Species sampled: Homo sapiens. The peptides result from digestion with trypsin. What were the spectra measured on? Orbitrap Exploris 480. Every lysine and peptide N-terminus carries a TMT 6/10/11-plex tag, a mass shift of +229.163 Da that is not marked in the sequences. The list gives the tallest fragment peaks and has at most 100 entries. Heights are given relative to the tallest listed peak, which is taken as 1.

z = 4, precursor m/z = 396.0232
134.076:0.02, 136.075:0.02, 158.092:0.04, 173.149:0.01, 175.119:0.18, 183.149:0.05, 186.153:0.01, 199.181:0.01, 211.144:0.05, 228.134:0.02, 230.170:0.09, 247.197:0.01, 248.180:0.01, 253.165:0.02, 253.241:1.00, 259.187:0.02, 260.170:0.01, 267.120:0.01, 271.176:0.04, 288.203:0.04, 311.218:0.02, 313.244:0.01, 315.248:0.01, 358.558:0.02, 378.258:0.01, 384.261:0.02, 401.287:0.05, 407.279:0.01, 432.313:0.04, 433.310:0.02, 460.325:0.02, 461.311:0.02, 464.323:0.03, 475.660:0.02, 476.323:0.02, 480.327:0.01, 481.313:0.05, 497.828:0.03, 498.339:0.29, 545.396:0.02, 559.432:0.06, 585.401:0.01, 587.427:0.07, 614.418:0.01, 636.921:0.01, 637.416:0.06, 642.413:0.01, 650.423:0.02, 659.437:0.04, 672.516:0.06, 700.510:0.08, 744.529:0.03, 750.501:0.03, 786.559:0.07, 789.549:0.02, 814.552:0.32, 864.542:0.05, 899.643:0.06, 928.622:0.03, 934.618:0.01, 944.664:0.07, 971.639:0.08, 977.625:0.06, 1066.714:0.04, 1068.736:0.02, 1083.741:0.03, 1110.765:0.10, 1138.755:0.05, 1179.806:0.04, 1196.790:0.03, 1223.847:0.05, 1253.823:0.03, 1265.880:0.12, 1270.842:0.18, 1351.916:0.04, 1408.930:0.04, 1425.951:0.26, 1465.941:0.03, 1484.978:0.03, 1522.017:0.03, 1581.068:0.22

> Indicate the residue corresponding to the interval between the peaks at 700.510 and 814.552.
The gap comes to 114.042. The residue that fits is asparagine (N), residue mass 114.043.

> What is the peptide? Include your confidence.
KLNIRPLLR, confident

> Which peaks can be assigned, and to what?
y1-NH3 (158.092), y1 (175.119), whole tag (230.170), y2-NH3 (271.176), y2 (288.203), y3 (401.287), b4++ (464.323), y4-H2O (480.327), y4-NH3 (481.313), y8++ (497.828), y4 (498.339), a1 (559.432), b1 (587.427), y5-NH3 (637.416), a2 (672.516), b2 (700.510), y6-NH3 (750.501), a3 (786.559), b3 (814.552), y7-NH3 (864.542), y8-NH3 (977.625), b5-NH3 (1066.714), b5 (1083.741), precursor (1581.068)

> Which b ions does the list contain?
b1, b2, b3, b4 and b5.

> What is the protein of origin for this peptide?
116 kDa U5 small nuclear ribonucleoprotein component (EFTUD2, Q15029), residues 409 to 417.

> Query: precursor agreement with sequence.
Theoretical m/z = 396.0237, thus error = -1.2 ppm.

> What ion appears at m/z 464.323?
m/z: 464.323 | Ion: b4++ | Description: the first 4 residues (KLNI), charge 2+